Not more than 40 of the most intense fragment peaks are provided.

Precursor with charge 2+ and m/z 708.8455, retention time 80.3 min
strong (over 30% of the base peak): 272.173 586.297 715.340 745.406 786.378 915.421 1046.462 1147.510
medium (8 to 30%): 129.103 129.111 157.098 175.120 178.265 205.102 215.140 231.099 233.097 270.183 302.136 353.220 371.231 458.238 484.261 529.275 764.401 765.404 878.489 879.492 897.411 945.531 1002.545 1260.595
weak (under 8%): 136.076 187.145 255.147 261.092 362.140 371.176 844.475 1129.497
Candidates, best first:
1. GVITMEAEGAGEPR 0.99
PTMs: none
Molecular formula: C58H97N17O22S
Calculated monoisotopic mass: 1415.6715 Da
Explained intensity: 80%
Bond coverage: 11 of 13
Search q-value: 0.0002
Protein match: 6-phosphogluconolactonase (pgl, Q2KCB7)
Residues: 161-174
Measured neutral mass: 1415.676 Da
Labelled peaks:
129.103 a2
157.098 b2
175.120 y1
187.145 IT-28 internal
205.102 TM-28 internal
215.140 IT internal
233.097 TM internal
255.147 y2-17
261.092 ME internal
270.183 b3
272.173 y2
353.220 b4-18
362.140 TME internal
371.231 b4
458.238 y4
484.261 b5-18
529.275 y5
586.297 y6
715.340 y7
786.378 y8
897.411 y9-18
915.421 y9
1046.462 y10
1129.497 y11-18
1147.510 y11
1260.595 y12

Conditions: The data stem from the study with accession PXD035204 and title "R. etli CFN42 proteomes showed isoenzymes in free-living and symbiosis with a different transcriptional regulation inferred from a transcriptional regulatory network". Sample origin: Rhizobium etli CFN 42. The sample: strain: CFN42; material: bacteroids from root nodules; setting: symbiosis with Phaseolus vulgaris; time: 18 days post-inoculation. The sample was digested using trypsin. Data were collected with HCD fragmentation on LTQ.